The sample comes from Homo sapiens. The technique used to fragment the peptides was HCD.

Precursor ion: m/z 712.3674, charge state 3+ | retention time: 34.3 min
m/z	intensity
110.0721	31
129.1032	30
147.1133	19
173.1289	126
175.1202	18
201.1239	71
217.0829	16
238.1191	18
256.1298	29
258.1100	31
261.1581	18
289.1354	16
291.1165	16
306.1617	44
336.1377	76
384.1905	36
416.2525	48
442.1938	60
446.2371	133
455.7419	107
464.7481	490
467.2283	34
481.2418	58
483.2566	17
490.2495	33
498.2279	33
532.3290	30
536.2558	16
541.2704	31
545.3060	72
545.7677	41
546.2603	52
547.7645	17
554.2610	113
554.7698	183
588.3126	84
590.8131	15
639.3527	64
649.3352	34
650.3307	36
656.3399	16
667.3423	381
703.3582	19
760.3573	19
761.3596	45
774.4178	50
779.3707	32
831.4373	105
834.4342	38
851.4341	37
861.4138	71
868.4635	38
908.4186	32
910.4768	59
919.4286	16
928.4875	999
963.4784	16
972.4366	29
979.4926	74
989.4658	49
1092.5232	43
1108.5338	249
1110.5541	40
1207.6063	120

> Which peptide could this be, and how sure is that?
SLESHIPSQEVPGTQVGQGGK (prob. 0.98)

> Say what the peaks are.
Imm-H 110.0721; y1-18 129.1032; y1 147.1133; a2 173.1289; b2 201.1239; int(ES) 217.0829; int(PGT-18) 238.1191; int(PGT) 256.1298; int(QE) 258.1100; y3 261.1581; int(PGTQ) 384.1905; int(PSQE) 442.1938; y5 446.2371; y10-18^2 455.7419; y10^2 464.7481; int(LESH) 467.2283; b9-18^2 481.2418; int(PGTQV) 483.2566; b9^2 490.2495; b5-18 536.2558; y6 545.3060; b10-18^2 545.7677; b10-17^2 546.2603; b5 554.2610; b10^2 554.7698; a6 639.3527; b6-18 649.3352; y7-17 656.3399; b6 667.3423; y8 774.4178; y9 831.4373; b8 851.4341; y10-18 910.4768; y10 928.4875; b9 979.4926; b10 1108.5338; b11 1207.6063

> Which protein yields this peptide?
Zinc finger protein 263 (ZNF263, O14978), residues 255 to 275.